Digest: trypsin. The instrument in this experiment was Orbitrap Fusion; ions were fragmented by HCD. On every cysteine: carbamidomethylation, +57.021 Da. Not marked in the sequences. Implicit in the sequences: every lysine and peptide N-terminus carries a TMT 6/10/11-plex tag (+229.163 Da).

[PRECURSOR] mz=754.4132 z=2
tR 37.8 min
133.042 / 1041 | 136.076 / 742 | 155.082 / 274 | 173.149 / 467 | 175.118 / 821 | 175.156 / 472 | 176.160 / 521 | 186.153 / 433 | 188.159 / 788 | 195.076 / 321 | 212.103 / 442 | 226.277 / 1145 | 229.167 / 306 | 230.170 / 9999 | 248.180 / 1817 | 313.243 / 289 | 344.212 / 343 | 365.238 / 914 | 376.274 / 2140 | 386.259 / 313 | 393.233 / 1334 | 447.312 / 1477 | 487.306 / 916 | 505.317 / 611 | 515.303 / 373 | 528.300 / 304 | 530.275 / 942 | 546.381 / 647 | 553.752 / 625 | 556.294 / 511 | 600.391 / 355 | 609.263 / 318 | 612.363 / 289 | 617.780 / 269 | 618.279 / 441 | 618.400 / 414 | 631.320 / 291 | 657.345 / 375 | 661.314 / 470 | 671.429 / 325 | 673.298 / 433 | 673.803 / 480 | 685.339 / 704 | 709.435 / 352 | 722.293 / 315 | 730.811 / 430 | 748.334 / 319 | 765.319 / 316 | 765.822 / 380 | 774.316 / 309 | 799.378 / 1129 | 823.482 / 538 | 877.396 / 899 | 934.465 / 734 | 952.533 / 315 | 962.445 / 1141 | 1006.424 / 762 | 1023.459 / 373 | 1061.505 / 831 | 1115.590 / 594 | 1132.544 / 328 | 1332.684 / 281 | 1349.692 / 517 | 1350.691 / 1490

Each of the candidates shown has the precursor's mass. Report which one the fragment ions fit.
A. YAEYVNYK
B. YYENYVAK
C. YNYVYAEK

Candidate B: YYENYVAK. Matches (b and y ions) = 4 for A, 14 for B and 5 for C.

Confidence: 0.99
Ions assigned: 376.274 y1, 447.312 y2, 546.381 y3, 709.435 y4, 823.482 y5, 952.533 y6, 1115.590 y7, 393.233 b1, 556.294 b2, 685.339 b3, 799.378 b4, 962.445 b5, 1061.505 b6, 1132.544 b7, 365.238 a1, 528.300 a2, 657.345 a3, 136.076 imm. Y, 230.170 tag ion